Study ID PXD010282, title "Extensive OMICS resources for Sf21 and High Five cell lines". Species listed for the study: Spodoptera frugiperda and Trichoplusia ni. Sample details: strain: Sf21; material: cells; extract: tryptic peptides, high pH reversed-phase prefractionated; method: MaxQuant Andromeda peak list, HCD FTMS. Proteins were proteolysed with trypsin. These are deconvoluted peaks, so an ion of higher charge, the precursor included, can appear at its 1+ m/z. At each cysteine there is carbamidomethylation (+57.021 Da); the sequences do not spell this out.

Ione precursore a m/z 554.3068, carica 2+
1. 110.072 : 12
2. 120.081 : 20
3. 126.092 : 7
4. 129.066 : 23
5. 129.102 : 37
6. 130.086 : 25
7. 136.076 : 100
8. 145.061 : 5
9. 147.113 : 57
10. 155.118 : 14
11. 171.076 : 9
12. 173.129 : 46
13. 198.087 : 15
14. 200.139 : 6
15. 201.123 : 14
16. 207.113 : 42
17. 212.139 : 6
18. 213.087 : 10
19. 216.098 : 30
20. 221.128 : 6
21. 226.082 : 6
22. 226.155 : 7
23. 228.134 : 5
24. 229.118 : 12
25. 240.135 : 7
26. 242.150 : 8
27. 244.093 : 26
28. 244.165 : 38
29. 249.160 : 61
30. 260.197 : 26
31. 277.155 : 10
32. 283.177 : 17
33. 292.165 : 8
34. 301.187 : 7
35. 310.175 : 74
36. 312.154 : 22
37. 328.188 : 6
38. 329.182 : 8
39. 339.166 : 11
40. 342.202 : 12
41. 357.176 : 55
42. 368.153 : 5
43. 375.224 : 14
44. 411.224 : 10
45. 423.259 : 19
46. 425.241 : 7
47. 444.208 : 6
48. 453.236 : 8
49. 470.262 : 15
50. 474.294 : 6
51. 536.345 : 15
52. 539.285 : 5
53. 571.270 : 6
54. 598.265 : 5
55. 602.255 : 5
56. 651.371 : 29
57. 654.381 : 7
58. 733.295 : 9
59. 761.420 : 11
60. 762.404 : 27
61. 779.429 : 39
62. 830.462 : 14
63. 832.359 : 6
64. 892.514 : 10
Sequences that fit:
* AGSLQDLIYK: 0.99
PTMs: none
Molecular formula: C50H82N12O16
Calculated mass: 1106.5972 Da
Bonds covered: 8 of 9
From protein: Structural maintenance of chromosomes protein (LOC118275639, A0A9R0DDT6)
Residues: 59-68
Neutral mass: 1106.599 Da
Ion assignments:
- 147.113: y1
- 310.175: y2
- 423.259: y3
- 536.345: y4
- 651.371: y5
- 779.429: y6
- 892.514: y7
- 129.066: b2
- 216.098: b3
- 329.182: b4
- 129.102: y1-18
- 130.086: y1-17
- 292.165: y2-18
- 761.420: y6-18
- 762.404: y6-17
- 198.087: b3-18
- 301.187: a4
- 145.061: internal-GS
- 173.129: internal-SL-28
- 201.123: internal-SL
- 229.118: internal-DL
- 242.150: internal-LQ
- 244.093: internal-QD
- 249.160: internal-IY-28
- 277.155: internal-IY
- 342.202: internal-DLI
- 357.176: internal-LQD
- 444.208: internal-SLQD
- 470.262: internal-LQDL
- 136.076: imm Y